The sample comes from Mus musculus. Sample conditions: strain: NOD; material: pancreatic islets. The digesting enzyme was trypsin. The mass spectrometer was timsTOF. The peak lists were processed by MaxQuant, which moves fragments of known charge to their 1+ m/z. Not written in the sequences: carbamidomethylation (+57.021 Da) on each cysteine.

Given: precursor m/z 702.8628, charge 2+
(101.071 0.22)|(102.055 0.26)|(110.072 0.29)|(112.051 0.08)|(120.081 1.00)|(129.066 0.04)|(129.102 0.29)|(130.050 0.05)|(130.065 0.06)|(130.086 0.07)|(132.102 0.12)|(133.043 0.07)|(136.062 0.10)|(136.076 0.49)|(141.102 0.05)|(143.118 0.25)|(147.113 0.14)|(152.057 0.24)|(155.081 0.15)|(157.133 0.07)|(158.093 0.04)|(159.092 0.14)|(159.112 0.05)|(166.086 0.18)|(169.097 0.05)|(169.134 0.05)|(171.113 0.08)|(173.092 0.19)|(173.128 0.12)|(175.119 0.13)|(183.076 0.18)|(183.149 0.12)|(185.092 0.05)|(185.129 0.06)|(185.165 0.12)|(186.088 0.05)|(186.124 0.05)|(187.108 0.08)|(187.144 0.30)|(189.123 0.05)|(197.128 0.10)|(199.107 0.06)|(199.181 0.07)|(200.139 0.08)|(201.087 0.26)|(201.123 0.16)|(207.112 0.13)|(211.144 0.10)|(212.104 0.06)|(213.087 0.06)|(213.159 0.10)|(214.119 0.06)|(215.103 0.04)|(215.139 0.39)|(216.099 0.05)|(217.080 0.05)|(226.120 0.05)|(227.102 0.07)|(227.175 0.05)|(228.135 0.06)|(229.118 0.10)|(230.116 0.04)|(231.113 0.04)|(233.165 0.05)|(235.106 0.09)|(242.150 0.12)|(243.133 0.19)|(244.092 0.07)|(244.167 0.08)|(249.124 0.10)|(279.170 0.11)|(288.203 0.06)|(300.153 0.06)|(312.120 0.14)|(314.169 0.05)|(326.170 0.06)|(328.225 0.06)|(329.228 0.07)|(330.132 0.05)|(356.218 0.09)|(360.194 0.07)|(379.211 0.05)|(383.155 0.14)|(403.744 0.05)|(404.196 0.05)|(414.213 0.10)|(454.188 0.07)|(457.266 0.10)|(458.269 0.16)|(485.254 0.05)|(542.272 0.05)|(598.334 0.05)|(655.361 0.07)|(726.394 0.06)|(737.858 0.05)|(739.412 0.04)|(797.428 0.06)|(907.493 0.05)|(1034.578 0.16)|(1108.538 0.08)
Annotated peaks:
- 120.08: imm F
- 136.08: imm Y
- 110.07: imm H
- 201.09: b2
- 102.06: a1
- 101.07: imm Q
- 173.09: a2
- 166.09: y1
- 183.08: b2-H2O
- 383.16: b4-H2O
- 312.12: b3-H2O
- 279.17: y2
- 414.21: int IYH
- 1108.54: b10-H2O
- 454.19: b5-H2O
- 542.27: int YHLQ
- 330.13: b3
- 485.25: int AIYH
- 379.21: int HLQ
Candidate sequences: {"EAEAAIYHLQLF": 0.50}
Neutral mass: 1403.711 Da